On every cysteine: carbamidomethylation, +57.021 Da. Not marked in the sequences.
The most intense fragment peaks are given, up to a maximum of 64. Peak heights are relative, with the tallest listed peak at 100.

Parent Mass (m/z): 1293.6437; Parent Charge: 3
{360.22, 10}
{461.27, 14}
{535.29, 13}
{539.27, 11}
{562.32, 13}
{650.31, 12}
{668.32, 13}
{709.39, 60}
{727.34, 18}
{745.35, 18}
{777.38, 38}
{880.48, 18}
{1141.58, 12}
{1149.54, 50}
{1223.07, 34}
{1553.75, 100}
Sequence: EVGGPIDVLVNNAGVFPTGPTSGFPEADFDAVFTTNVK
Probability: 0.90
Runners-up: none in contention
Mods: none | Formula: C176H264N42O57 | Calculated monoisotopic mass: 3877.9050 Da | Precursor mass error: +1.1 ppm | Explained intensity: 89% | Protein: Short-chain dehydrogenase/reductase SDR (RAM_10280, A0A9R0NTZ2) | Species: Amycolatopsis mediterranei | Observed mass: 3877.909 Da
What each peak is: 1553.75 is y14, 709.39 is y6, 1149.54 is y22²⁺, 777.38 is y14²⁺, 1223.07 is y23²⁺, 880.48 is b9, 461.27 is y4, 668.32 is b7, 562.32 is y5, 535.29 is b6-H2O, 650.31 is b7-H2O, 1141.58 is y10, 360.22 is y3

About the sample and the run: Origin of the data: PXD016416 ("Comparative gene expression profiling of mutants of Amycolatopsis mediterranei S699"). The sample originates from Amycolatopsis mediterranei S699. Conditions of this sample: material: cells. Digestion protease: trypsin. The experiment used Q Exactive as its mass spectrometer.